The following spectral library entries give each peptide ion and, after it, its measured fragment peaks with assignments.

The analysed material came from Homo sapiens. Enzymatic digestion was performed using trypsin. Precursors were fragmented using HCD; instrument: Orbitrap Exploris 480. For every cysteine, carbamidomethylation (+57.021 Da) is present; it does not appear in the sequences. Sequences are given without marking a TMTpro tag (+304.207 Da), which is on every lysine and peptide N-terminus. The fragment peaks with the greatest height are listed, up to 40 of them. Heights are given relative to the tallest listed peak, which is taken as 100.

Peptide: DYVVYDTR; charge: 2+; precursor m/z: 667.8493
> 112.087 4 = R-NH3 immonium;
> 116.071 2;
> 136.076 11 = Y immonium;
> 144.077 3;
> 158.092 7 = y1-NH3;
> 175.119 18 = y1;
> 215.114 2;
> 230.170 6;
> 232.140 10;
> 235.144 3 = int. YV-CO;
> 241.129 2;
> 258.156 3 = y2-H2O;
> 259.140 8 = y2-NH3;
> 263.139 3 = int. YV;
> 266.122 2;
> 276.166 100 = y2;
> 279.097 2 = int. YD;
> 305.215 2 = whole tag;
> 374.167 3 = y3-NH3;
> 378.165 2 = int. VYD;
> 418.298 3;
> 420.241 11 = b1;
> 489.335 2;
> 537.230 2 = y4-NH3;
> 554.256 2 = y4;
> 555.310 2 = a2;
> 583.304 11 = b2;
> 603.378 3;
> 654.377 4 = a3;
> 682.373 14 = b3;
> 732.421 2;
> 781.441 7 = b4;
> 915.456 18 = y7;
> 1059.531 4 = b6;
> 1105.529 2;
> 1162.549 6;
> 1177.562 3;
> 1178.567 7;
> 1179.573 22;
> 1180.573 24
Confidence in the match: secure

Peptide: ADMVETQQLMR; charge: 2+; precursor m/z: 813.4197
> 110.071 39;
> 136.062 7;
> 152.057 7;
> 158.092 8 = y1-NH3;
> 175.119 45 = y1;
> 230.113 8;
> 230.170 24;
> 289.133 9 = y2-NH3;
> 305.214 11 = whole tag;
> 306.159 6 = y2;
> 348.257 6 = a1;
> 358.172 6 = int. TQQ;
> 376.251 9 = b1;
> 419.242 5 = y3;
> 451.320 8;
> 491.278 23 = b2;
> 534.284 6;
> 547.301 5 = y4;
> 565.271 6;
> 622.319 20 = b3;
> 719.365 6;
> 721.387 18 = b4;
> 776.408 28 = y6;
> 850.430 16 = b5;
> 879.395 11;
> 905.453 6 = y7;
> 951.478 6 = b6;
> 992.481 6;
> 993.482 7;
> 1004.520 5 = y8;
> 1135.560 47 = y9;
> 1250.586 9 = y10;
> 1396.668 9;
> 1451.687 9;
> 1452.688 18;
> 1453.689 27;
> 1468.705 27;
> 1469.709 61;
> 1470.712 100;
> 1499.710 5
Confidence in the match: secure

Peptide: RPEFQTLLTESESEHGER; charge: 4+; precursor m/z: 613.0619
> 110.071 80 = H immonium;
> 120.081 100 = F immonium;
> 175.119 42 = y1;
> 199.071 21 = int. ES-H2O;
> 205.118 24;
> 207.113 37;
> 217.082 24 = int. ES;
> 230.170 48;
> 249.625 26 = y4++;
> 305.214 31 = whole tag;
> 361.183 39 = y3;
> 392.247 27;
> 451.320 57;
> 481.772 25 = b5++;
> 498.242 44 = y4;
> 518.299 23;
> 523.291 18 = b6-H2O++;
> 532.297 76 = b6++;
> 539.315 28;
> 550.298 17;
> 562.315 21;
> 567.308 32;
> 574.841 27;
> 580.364 22;
> 588.838 70 = b7++;
> 645.387 36;
> 663.363 45;
> 667.395 18;
> 668.357 25;
> 679.340 27;
> 680.393 17;
> 686.899 28 = b9-H2O++;
> 714.317 45 = y6;
> 737.416 16;
> 890.436 18;
> 930.391 30 = y8;
> 1068.618 25;
> 1069.623 26;
> 1070.627 35;
> 1160.482 16 = y10
Confidence in the match: secure